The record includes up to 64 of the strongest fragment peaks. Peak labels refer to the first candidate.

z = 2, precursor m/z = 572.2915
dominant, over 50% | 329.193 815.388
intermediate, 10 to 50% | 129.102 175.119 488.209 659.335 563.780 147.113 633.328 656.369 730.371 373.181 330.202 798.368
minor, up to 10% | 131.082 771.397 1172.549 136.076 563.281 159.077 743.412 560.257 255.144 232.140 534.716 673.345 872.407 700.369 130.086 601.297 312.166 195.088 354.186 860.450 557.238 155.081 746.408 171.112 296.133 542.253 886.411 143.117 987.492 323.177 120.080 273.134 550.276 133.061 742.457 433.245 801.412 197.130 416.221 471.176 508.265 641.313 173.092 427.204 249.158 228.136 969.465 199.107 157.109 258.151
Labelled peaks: 175.12 [y1 +R]; 329.19 [y3 +GP]; 656.37 [y6 +IVD]; 771.40 [y7 +D]; 886.41 [y8 +D]; 373.18 [b3 +RTD]; 488.21 [b4 +D]; 601.30 [b5 +I]; 700.37 [b6 +V]; 815.39 [b7 +D]; 872.41 [b8 +G]; 969.47 [b9 +P]; 157.11 [y1-H2O]; 255.14 [y2-NH3]; 312.17 [y3-NH3]; 471.18 [b4-NH3]; 798.37 [b7-NH3]; 563.28 [precursor-H2O 2+]; 563.78 [precursor-NH3 2+]; 155.08 [internal GP]
First choice: RTDDIVDGPR
How sure: near certain
Other possibilities: none in contention
Modified residues: none
Chemical formula: C46H78N16O18
Monoisotopic mass: 1142.5680 Da
Matched intensity: 53%
Bond coverage: 8 of 9
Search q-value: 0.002
Protein match: 15-cis-phytoene synthase (PSY, A0A2D2AH06)
Position in protein: 185-194

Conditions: The sample: organism: Undaria pinnatifida; medium: Provasoli enriched seawater; extract: acid-extracted histones, in-gel trypsin digest; method: Orbitrap Astral, data-dependent acquisition. Digested with trypsin. Fragmentation mode: HCD.